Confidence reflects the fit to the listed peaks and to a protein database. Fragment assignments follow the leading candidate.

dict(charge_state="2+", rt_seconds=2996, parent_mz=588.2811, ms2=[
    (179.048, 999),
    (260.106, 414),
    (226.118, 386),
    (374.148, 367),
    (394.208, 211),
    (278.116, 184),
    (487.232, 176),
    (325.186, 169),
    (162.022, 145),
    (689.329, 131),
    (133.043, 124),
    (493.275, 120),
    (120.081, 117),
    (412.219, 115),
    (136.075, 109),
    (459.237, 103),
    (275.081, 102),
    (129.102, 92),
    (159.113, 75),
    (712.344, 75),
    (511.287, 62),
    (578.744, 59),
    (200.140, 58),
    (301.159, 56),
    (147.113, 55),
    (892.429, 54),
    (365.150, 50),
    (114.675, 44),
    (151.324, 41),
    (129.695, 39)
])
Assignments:
mz,ion
179.05,y1
278.12,y2
365.15,y3
689.33,y6
260.11,b2
374.15,b3
487.23,b4
712.34,b6
459.24,a4
226.12,int PQ
275.08,int C[Carbamidomethyl]N
325.19,int NIP
412.22,int PQVS
511.29,int PQVSV
133.04,immonium C(cam)
Sequences that fit:
- VC[Carbamidomethyl]NIPQVSVC[Carbamidomethyl] (99%)
Chemical formula: C48H82N14O16S2
Monoisotopic mass: 1174.5475 Da
Explained intensity: 73%
Residues whose order the peaks leave open: V1-C2, P5-Q6

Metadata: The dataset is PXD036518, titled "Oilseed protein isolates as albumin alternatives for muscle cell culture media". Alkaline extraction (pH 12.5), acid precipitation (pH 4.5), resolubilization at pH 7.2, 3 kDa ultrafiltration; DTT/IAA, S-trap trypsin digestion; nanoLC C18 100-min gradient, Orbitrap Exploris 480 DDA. Enzyme: trypsin. The mass spectrometer used was Orbitrap Exploris 480, with HCD as the fragmentation method.